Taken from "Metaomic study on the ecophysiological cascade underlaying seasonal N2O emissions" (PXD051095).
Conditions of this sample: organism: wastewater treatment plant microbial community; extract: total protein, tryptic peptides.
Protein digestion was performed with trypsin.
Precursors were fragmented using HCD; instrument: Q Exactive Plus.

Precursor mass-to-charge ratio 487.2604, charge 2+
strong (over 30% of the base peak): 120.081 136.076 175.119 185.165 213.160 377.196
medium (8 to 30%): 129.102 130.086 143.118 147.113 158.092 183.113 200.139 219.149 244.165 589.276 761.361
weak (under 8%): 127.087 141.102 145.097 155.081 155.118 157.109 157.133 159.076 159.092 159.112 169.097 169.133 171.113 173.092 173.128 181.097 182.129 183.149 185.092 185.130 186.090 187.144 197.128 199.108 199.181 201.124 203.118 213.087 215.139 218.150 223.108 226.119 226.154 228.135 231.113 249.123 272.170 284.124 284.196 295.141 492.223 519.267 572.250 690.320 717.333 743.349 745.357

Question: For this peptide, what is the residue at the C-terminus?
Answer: Arginine (R)

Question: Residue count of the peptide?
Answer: 9 residues.

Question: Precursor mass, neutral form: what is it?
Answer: First m/z − 1.00728, then × 2: 972.506 Da.

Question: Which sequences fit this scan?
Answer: VIATPDAMR - firm, 99%

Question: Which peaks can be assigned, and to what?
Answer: 175.119 = y(1), 377.196 = y(3), 492.223 = y(4), 589.276 = y(5), 295.141 = y(5) 2+, 690.320 = y(6), 761.361 = y(7), 213.160 = b(2), 284.196 = b(3), 157.109 = y(1)-H2O, 158.092 = y(1)-NH3, 572.250 = y(5)-NH3, 743.349 = y(7)-H2O, 185.165 = a(2), 145.097 = internal AT-CO, 155.081 = internal AT-H2O, 157.133 = internal IA-CO, 171.113 = internal TP-CO, 173.092 = internal AT, 181.097 = internal TP-H2O, 185.092 = internal PD-CO, 185.130 = internal IA, 199.108 = internal TP, 213.087 = internal PD, 284.124 = internal PDA

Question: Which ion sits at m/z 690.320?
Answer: For m/z 690.320, the assignment is y(6): the last 6 residues (TPDAMR), charge 1+.

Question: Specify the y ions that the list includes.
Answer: y1, y3, y4, y5, y6 and y7.

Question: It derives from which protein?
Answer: Large ribosomal subunit protein uL1 (rplA, A0A080M4E0, Candidatus Accumulibacter), residues 114 to 122.

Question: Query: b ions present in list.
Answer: b2 and b3.